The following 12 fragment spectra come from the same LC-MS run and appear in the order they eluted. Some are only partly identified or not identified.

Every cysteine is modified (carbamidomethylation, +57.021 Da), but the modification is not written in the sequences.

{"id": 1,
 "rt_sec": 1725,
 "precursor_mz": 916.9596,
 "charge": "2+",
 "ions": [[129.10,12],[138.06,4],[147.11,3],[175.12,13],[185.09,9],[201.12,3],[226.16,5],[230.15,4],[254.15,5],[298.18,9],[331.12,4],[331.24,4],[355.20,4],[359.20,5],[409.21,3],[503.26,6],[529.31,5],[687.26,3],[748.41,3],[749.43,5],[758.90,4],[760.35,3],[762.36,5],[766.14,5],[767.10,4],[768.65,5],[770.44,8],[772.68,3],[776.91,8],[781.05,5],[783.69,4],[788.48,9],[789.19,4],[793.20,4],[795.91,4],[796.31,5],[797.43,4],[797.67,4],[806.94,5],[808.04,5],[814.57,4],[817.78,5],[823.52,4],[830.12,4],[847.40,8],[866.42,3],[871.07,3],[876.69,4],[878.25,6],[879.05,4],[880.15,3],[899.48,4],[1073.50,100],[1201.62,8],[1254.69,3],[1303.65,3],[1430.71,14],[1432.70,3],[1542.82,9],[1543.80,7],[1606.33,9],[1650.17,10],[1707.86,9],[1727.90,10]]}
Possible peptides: not identified

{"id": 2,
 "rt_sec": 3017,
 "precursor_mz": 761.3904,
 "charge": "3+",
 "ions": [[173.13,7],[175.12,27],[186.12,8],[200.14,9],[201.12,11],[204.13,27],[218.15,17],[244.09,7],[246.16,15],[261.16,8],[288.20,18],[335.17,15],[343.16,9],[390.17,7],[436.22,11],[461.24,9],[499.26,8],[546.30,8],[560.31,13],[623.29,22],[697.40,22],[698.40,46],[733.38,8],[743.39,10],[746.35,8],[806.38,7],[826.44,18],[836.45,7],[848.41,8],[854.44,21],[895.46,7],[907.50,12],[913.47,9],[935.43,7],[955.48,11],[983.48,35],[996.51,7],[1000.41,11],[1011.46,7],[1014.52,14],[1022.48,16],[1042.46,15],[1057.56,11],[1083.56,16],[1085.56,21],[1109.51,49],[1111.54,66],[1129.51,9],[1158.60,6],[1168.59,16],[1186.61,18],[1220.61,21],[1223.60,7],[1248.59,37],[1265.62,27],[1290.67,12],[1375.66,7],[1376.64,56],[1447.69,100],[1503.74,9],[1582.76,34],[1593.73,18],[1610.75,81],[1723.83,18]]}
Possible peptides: unidentified

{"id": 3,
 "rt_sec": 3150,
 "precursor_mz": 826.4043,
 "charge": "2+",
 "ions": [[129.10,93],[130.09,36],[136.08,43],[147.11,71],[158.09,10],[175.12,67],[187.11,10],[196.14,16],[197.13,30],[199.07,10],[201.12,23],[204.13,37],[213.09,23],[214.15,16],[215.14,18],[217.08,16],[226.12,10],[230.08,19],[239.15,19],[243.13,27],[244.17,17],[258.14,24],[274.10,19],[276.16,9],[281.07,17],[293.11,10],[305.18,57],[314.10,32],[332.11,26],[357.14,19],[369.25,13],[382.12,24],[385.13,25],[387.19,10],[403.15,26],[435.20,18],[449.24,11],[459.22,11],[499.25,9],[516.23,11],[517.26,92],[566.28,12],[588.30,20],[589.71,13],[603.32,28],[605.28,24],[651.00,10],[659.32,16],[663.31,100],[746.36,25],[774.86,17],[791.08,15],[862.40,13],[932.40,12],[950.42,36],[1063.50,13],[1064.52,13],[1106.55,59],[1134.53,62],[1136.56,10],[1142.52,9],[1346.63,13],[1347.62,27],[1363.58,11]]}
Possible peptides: not identified

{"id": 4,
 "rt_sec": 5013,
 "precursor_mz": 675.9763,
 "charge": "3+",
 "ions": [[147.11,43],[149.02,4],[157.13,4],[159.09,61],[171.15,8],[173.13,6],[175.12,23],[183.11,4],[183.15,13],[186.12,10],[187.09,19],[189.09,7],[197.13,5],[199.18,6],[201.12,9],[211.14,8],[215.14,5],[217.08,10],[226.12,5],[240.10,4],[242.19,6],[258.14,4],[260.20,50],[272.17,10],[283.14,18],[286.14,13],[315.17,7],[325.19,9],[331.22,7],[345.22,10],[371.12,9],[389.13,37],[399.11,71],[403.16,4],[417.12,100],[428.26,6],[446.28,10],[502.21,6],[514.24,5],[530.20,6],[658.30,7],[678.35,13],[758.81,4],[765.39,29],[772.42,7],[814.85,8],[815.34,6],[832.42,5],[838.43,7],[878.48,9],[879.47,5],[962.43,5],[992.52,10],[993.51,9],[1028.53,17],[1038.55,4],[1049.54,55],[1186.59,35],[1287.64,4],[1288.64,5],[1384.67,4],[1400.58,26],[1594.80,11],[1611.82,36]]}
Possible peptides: unknown

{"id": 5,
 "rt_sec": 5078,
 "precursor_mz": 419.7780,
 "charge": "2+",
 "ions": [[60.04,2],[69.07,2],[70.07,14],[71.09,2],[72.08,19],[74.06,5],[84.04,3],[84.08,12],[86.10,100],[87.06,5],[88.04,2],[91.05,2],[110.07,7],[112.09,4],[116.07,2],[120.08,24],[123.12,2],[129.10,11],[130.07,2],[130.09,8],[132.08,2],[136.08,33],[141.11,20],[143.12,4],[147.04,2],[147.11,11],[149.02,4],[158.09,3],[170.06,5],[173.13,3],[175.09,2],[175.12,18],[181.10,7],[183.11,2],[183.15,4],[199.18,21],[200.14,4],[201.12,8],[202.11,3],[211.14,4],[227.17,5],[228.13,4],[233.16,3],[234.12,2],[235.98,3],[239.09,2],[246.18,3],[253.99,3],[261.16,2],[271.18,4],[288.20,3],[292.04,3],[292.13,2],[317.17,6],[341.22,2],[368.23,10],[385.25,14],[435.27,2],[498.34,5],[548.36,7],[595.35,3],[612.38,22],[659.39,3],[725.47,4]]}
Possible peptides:
* LLNIPIR	probable, 95%
Mods: none
Molecular formula: C39H71N11O9
Precursor error: -2.6 ppm
Intensity explained: 50%
What each peak is: 70.07 (Imm-P); 86.10 (Imm-L/I); 87.06 (Imm-N); 112.09 (Imm-R-NH3); 158.09 (y1-NH3+); 175.12 (y1+); 183.15 (internal-IP-CO); 199.18 (a2+); 200.14 (internal-LN-CO); 211.14 (internal-IP); 227.17 (b2+); 228.13 (internal-LN); 271.18 (y2-NH3+); 288.20 (y2+); 341.22 (b3+); 368.23 (y3-NH3+); 385.25 (y3+); 498.34 (y4+); 595.35 (y5-NH3+); 612.38 (y5+); 725.47 (y6+)

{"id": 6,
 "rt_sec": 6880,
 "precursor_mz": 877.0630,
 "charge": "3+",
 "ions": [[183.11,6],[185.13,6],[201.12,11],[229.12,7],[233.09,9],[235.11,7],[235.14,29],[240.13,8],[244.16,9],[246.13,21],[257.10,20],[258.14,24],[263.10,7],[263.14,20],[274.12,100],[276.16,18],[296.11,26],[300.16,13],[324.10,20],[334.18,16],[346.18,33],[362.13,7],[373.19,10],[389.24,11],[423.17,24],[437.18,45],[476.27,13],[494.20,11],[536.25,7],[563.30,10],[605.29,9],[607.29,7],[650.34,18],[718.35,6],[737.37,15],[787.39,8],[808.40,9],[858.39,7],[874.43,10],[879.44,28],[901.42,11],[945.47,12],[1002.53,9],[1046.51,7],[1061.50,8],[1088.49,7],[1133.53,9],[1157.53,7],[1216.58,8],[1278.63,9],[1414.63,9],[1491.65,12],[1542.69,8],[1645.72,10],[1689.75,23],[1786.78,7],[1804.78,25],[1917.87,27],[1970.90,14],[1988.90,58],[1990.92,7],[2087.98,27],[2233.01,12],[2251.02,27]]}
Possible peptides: not identified

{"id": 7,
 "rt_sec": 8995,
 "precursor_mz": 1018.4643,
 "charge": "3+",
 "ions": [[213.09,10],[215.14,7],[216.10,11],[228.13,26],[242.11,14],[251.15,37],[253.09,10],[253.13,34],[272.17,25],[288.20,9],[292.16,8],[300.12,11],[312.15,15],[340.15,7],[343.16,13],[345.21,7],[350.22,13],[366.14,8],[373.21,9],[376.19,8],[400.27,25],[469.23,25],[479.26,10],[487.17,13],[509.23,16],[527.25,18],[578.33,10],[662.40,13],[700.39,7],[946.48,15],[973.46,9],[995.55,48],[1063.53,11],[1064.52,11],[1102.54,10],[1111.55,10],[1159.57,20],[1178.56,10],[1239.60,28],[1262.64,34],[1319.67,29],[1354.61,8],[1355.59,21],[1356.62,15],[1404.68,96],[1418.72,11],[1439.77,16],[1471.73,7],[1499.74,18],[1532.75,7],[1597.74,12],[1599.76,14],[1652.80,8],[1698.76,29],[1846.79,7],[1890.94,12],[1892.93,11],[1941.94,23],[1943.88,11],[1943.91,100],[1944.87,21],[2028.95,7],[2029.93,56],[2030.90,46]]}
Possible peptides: unidentified

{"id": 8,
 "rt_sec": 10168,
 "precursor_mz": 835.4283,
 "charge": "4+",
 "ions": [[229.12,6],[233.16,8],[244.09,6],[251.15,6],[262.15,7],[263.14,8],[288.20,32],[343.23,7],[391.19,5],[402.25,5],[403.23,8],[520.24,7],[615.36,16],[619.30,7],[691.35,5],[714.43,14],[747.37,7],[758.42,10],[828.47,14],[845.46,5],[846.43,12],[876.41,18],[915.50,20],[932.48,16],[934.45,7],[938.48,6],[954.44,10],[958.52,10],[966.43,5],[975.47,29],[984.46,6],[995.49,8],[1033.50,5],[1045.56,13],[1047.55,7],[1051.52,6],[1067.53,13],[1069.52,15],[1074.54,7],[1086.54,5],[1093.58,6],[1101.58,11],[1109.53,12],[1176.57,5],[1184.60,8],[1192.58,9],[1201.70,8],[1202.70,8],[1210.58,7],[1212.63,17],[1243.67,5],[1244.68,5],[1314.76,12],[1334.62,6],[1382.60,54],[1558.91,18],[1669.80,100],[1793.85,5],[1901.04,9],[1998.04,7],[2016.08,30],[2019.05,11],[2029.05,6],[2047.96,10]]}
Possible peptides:
* DLYM(ox)KNGQGFLLVYSITSQATFTDLIDLR	possible, 60%
* something unlisted	possible, 40%
What each peak is: 229.12 (b2+); 288.20 (y2+); 403.23 (y3+); 845.46 (y7+); 966.43 (b8+); 1093.58 (y9+)

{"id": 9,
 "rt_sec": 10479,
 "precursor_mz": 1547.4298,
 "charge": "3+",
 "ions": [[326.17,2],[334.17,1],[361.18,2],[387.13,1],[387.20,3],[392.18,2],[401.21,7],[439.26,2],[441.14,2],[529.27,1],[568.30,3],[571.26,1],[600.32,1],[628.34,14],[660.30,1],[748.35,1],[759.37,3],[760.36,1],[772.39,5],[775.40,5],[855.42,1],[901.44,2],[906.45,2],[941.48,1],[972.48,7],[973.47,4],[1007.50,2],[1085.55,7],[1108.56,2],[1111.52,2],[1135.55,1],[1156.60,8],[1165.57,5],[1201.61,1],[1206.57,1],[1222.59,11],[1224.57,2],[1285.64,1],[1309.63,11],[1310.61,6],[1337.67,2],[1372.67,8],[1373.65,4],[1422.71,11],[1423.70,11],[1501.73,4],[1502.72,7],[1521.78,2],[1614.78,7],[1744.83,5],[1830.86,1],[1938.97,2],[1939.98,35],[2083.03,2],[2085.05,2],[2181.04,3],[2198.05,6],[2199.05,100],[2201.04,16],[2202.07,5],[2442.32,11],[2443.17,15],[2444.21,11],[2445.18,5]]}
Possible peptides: not identified

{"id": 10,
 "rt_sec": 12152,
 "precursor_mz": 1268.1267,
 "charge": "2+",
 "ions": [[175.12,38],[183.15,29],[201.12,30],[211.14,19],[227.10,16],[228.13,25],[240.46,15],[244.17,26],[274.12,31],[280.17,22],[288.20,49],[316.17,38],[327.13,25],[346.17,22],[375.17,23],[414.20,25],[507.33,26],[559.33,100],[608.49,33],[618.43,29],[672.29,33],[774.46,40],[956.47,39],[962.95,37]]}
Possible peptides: unidentified

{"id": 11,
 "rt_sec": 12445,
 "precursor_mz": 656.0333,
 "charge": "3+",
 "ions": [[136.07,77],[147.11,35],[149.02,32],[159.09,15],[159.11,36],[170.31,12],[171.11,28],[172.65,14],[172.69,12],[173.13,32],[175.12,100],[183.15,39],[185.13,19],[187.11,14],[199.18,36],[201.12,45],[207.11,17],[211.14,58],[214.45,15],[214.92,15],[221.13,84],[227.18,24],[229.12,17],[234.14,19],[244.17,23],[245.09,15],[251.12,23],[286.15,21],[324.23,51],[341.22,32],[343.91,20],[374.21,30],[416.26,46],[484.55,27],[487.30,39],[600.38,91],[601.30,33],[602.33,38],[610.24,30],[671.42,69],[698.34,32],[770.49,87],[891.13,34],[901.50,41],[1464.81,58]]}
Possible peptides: unknown

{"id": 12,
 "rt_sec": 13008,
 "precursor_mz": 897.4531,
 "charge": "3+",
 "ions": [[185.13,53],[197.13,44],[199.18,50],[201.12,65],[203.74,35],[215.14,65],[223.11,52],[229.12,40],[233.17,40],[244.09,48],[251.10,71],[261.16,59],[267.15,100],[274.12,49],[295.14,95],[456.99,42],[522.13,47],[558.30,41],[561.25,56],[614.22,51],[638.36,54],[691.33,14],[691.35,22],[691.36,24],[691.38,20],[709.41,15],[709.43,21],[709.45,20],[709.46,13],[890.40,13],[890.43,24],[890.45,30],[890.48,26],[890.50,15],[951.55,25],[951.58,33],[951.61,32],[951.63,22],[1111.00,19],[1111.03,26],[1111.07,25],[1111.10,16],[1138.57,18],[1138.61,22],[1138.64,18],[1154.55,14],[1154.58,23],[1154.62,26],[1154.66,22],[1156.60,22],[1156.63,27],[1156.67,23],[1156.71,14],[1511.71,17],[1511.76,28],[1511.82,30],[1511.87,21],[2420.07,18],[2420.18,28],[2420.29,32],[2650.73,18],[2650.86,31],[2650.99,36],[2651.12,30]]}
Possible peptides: not identified

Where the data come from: The biological material was derived from Schistosoma mansoni. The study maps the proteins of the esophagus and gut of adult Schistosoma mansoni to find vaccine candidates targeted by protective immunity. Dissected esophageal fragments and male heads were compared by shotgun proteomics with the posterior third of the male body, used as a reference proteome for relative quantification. Sample details: material: male posterior third (back end); time: adult, 45 days after mouse infection; sex: male. Enzyme used for proteolysis: trypsin.